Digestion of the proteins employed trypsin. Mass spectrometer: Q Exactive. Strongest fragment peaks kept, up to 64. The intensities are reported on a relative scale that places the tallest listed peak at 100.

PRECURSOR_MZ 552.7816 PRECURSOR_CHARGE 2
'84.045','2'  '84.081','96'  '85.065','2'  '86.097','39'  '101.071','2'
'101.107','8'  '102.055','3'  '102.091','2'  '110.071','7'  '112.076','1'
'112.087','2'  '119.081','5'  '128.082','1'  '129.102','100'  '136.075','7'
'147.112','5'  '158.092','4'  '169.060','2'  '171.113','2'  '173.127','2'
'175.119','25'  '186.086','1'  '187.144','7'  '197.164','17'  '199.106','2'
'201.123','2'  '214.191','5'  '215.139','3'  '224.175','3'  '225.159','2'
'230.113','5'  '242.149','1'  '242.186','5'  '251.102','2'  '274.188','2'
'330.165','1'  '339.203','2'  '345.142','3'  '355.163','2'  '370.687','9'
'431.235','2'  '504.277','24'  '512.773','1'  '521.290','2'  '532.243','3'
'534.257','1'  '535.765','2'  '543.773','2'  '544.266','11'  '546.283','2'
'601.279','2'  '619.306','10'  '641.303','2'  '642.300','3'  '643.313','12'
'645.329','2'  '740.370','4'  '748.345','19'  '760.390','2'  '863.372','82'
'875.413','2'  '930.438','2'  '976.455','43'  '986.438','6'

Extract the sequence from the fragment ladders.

Precursor record: m/z 552.7816 | charge 2+ | neutral mass 1103.549 Da.

y series | from C-terminus | start H2O + H+ (19.018):
y1 175.119: +156.101 = R
y ion 504.277: +329.158 = a gap, left open
y ion 619.306: +115.029 = D
y ion 748.345: +129.039 = E
y ion 863.372: +115.027 = D
y ion 976.455: +113.083 = L/I
Taking the last y ion from MH+ leaves 128.10 = K

b series, N-terminal residue first, counted from a proton (1.007):
b2 242.186: +241.179 = maybe K + L/I; order not shown
b ion 601.279: +359.093 = a gap, left open
b ion 930.438: +329.159 = a gap, left open
Difference between MH+ less water and the last b ion: 156.11 = R

Sequence with mass gaps: KLDED(329.159 Da)R. L is written for L/I.

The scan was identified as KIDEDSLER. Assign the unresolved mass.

- SLE: calculated 329.159, observed 329.159
Whole peptide: calculated 1103.546 Da, measured 1103.549.

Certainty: confident
Identified fragments: 84.045 imm E-18; 84.081 imm K-17; 86.097 imm L/I; 101.107 a1; 102.055 imm E; 112.087 imm R-17; 158.092 y1-17; 173.127 int. SL-28; 175.119 y1; 201.123 int. SL; 214.191 a2; 224.175 b2-18; 225.159 b2-17; 242.186 b2; 330.165 int. SLE; 339.203 b3-18; 504.277 y4; 543.773 parent-18^2+; 544.266 parent-17^2+; 601.279 b5; 619.306 y5; 748.345 y6; 863.372 y7; 930.438 b8; 976.455 y8